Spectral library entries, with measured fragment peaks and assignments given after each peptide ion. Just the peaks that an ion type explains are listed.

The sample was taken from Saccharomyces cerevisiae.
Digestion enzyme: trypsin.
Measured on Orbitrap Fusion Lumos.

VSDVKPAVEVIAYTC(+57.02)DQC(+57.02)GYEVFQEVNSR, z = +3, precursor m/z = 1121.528
{1992.821, 8.7} = y16 isotope | {1991.821, 6.1} = y16 | {1890.775, 9.2} = y15 | {1731.744, 12.3} = y14 isotope | {1730.742, 9.1} = y14
{1616.716, 7.1} = y13 isotope | {1615.714, 6.2} = y13 | {1598.697, 5.9} = y13-NH3 | {1488.658, 24.0} = y12 isotope | {1487.659, 23.4} = y12
{1371.749, 12.9} = b13 | {1327.626, 49.5} = y11 | {1270.605, 14.9} = y10 | {1208.688, 23.5} = b12 | {1137.650, 24.6} = b11
{1107.542, 46.0} = y9 | {1090.523, 4.9} = y9-NH3 | {1089.529, 4.6} = y9-H2O | {1024.567, 39.4} = b10 | {978.500, 43.2} = y8
{925.498, 29.3} = b9 | {879.431, 100.0} = y7 | {862.405, 4.4} = y7-NH3 | {796.456, 12.3} = b8 | {732.363, 41.7} = y6
{715.339, 4.5} = y6-NH3 | {609.361, 9.7} = internal PAVEVI | {605.350, 6.7} = b12++ isotope | {604.848, 5.6} = b12++ | {604.305, 38.9} = y5
{569.329, 13.1} = b11++ | {540.176, 3.9} = internal YTC(+57.02)D | {529.298, 5.3} = b5 | {512.787, 16.1} = b10++ | {505.171, 6.7} = internal TC(+57.02)DQ
{496.276, 13.5} = internal PAVEV | {475.262, 31.6} = y4 | {463.253, 7.0} = b9++ | {404.123, 6.7} = internal C(+57.02)DQ | {401.203, 13.0} = b4
{397.208, 10.6} = internal PAVE | {396.260, 4.2} = internal VKPA | {381.122, 4.6} = internal C(+57.02)GY | {377.112, 4.4} = internal TC(+57.02)D | {376.194, 38.1} = y3
{373.208, 12.8} = a4 | {302.134, 13.4} = b3 | {268.165, 5.0} = internal PAV | {262.151, 20.3} = y2 | {175.119, 7.5} = y1
Confidence: 99%

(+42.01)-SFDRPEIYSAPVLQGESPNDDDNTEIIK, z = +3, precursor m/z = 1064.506
{1918.916, 8.8} = b17 | {1831.886, 8.6} = b16 | {1674.744, 4.8} = y15 | {1657.722, 8.9} = y15-NH3 | {1645.822, 10.9} = b14
{1546.686, 32.5} = y14 | {1529.665, 6.5} = y14-NH3 | {1517.763, 22.9} = b13 | {1489.769, 6.5} = a13 | {1489.666, 5.8} = y13
{1404.679, 42.2} = b12 | {1376.684, 11.7} = a12 | {1360.622, 34.1} = y12 | {1273.590, 57.5} = y11 | {1256.566, 7.5} = y11-NH3
{1208.558, 100.0} = b10 | {1190.548, 6.2} = b10-H2O | {1180.563, 20.1} = a10 | {1176.538, 8.3} = y10 | {1137.521, 14.4} = b9
{1119.510, 9.4} = b9-H2O | {1062.495, 8.7} = y9 | {1050.488, 15.0} = b8 | {992.478, 10.0} = y18++ | {947.468, 8.9} = y8
{887.425, 22.8} = b7 | {851.925, 8.0} = b15++ | {832.441, 5.9} = y7 | {774.342, 11.9} = b6 | {736.329, 11.3} = y13-H2O++
{717.414, 8.2} = y6 | {680.815, 11.2} = y12++ | {637.299, 22.9} = y11++ | {624.335, 6.4} = internal PVLQGE | {595.777, 12.8} = b10-H2O++
{560.259, 10.9} = b9-H2O++ | {548.246, 5.1} = b4 | {502.323, 4.3} = y4 | {438.271, 15.1} = internal PVLQ | {373.280, 5.3} = y3
{310.212, 8.3} = internal PVL | {260.197, 11.1} = y2 | {242.150, 6.2} = internal LQ | {197.128, 9.6} = internal PV | {169.133, 11.2} = internal PV-CO
Confidence: 99%

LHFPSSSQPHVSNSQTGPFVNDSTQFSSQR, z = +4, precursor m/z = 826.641
{1512.706, 5.9} = y13 | {1416.659, 6.5} = y12 isotope | {1415.655, 6.4} = y12 | {1268.586, 26.0} = y11 | {1251.562, 5.6} = y11-NH3
{1217.604, 7.2} = b11 | {1169.518, 100.0} = y10 | {1152.495, 15.4} = y10-NH3 | {1151.507, 11.0} = y10-H2O | {1068.019, 15.0} = b20++
{1055.475, 43.4} = y9 | {1037.465, 6.1} = y9-H2O | {1018.484, 40.5} = b19++ | {1009.977, 5.8} = b19-NH3++ | {940.448, 46.5} = y8
{896.424, 88.0} = b17++ | {887.918, 28.3} = b17-NH3++ | {887.419, 22.3} = b17-H2O++ | {884.425, 9.7} = b8 | {867.913, 21.4} = b16++
{858.908, 10.9} = b16-H2O++ | {853.416, 31.8} = y7 | {817.389, 22.7} = b15++ | {808.384, 9.9} = b15-H2O++ | {756.857, 13.1} = y13++
{752.368, 30.9} = y6 | {624.310, 52.2} = y5 | {477.242, 40.8} = y4 | {398.219, 67.5} = b3 | {390.210, 19.5} = y3
{303.178, 5.3} = y2 | {302.150, 5.5} = internal GPF | {251.150, 57.0} = b2 | {245.128, 8.7} = internal FP | {217.134, 19.3} = internal FP-CO
{175.119, 8.1} = y1
Confidence: 99%

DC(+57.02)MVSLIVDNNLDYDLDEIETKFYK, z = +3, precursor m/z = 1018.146
{1679.786, 32.6} = y13 isotope | {1678.783, 26.2} = y13 | {1564.759, 24.6} = y12 isotope | {1563.756, 22.2} = y12 | {1400.693, 24.8} = y11
{1285.666, 16.9} = y10 | {1274.629, 57.3} = y21++ isotope | {1274.129, 20.5} = y21++ | {1265.619, 9.1} = y21-NH3++ | {1174.069, 18.8} = y19++
{1172.585, 11.4} = y9 | {1118.030, 61.3} = y18++ isotope | {1117.528, 29.5} = y18++ | {1068.495, 28.4} = y17++ isotope | {1067.993, 18.2} = y17++
{1058.560, 14.4} = y8 isotope | {1057.557, 12.8} = y8 | {815.429, 20.7} = y6 | {688.280, 9.5} = b6-H2O | {686.387, 14.4} = y5
{585.339, 10.2} = y4 | {575.195, 10.1} = b5-H2O | {506.174, 18.3} = b4 | {478.179, 8.8} = a4 | {457.245, 19.7} = y3
{413.276, 9.2} = internal VSLI | {407.105, 63.2} = b3 | {314.207, 11.8} = internal SLI | {310.176, 12.3} = y2 | {276.065, 100.0} = b2
Confidence: 99%